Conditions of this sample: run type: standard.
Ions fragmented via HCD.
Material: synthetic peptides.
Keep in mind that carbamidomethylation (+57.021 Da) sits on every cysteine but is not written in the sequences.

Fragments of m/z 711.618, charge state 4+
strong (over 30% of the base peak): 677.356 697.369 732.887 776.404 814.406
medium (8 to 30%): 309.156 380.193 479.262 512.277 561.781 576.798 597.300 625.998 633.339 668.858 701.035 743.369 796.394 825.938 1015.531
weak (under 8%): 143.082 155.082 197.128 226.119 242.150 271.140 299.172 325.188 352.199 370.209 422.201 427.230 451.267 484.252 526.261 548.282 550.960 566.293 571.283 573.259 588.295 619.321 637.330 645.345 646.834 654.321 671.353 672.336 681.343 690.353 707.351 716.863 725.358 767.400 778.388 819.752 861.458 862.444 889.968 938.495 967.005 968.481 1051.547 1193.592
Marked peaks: 512.277 y10++; 576.798 y11++; 633.339 y12++; 668.858 y13++; 697.369 y14++; 732.887 y15++; 776.404 y16++; 825.938 y17++; 550.960 y17+++; 861.458 y18++; 889.968 y19++; 938.495 y20++; 625.998 y20+++; 967.005 y21++; 1015.531 y22++; 677.356 y22+++; 701.035 y23+++; 143.082 b2; 242.150 b3; 299.172 b4; 370.209 b5; 427.230 b6; 484.252 b7; 571.283 b8; 672.336 b9; 743.369 b10; 814.406 b11; 968.481 b13; 1193.592 b16; 767.400 y16-H2O++; 352.199 b5-H2O; 654.321 b9-H2O; 725.358 b10-H2O; 796.394 b11-H2O; 155.082 int. PG; 226.119 int. APG; 309.156 int. PGPG; 325.188 int. PGAV; 380.193 int. PGPGA; 479.262 int. PGPGAV
Match: AAVGAGGSTAAPGPGAVSAGALEPGTASAAHRR
Conf.: confident, 99%
Not ruled out: nothing close
Modified residues: none | Molecular formula: C118H195N41O41 | Cleavages seen: 22 of 32 | Measured neutral mass: 2842.443 Da | Order not shown by the fragments: P24-R33